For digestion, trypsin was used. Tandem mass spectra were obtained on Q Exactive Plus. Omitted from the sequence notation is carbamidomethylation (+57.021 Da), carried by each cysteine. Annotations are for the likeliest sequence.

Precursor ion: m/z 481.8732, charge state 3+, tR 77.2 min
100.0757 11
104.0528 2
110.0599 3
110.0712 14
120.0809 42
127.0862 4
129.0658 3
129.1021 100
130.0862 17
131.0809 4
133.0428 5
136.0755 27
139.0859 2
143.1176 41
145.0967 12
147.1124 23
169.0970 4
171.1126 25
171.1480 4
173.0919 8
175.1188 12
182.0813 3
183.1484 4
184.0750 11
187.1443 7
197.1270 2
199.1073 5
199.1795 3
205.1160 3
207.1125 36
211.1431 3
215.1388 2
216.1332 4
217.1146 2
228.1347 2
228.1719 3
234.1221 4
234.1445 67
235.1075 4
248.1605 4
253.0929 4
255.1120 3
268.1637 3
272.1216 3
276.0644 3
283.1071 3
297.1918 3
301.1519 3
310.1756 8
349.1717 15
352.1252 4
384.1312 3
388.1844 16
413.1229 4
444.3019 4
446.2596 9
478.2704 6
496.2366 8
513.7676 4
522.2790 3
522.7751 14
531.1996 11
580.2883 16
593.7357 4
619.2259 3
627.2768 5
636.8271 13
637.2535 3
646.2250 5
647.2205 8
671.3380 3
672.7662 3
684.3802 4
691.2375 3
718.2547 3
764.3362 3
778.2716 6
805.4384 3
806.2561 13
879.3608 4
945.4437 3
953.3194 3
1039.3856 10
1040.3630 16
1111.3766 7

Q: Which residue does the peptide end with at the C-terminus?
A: K = lysine.

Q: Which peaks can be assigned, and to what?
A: y1 at 147.1124, y2 at 234.1445, y3 at 349.1717, y4 at 496.2366, y5 at 627.2768, y6 at 764.3362, y7 at 879.3608, y8 at 1039.3856, y9²⁺ at 593.7357, y10²⁺ at 637.2535, y11²⁺ at 672.7662, b2 at 171.1126, y1-H2O at 129.1021, y1-NH3 at 130.0862, y2-H2O at 216.1332, y2-NH3 at 217.1146, a2 at 143.1176, DHM internal at 384.1312, CDH internal at 413.1229, DHMF internal at 531.1996, imm. M at 104.0528, imm. H at 110.0712, imm. F at 120.0809, imm. C(cam) at 133.0428

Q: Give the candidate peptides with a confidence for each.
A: VASFCDHMFN(+0.98)SK
How sure: 99%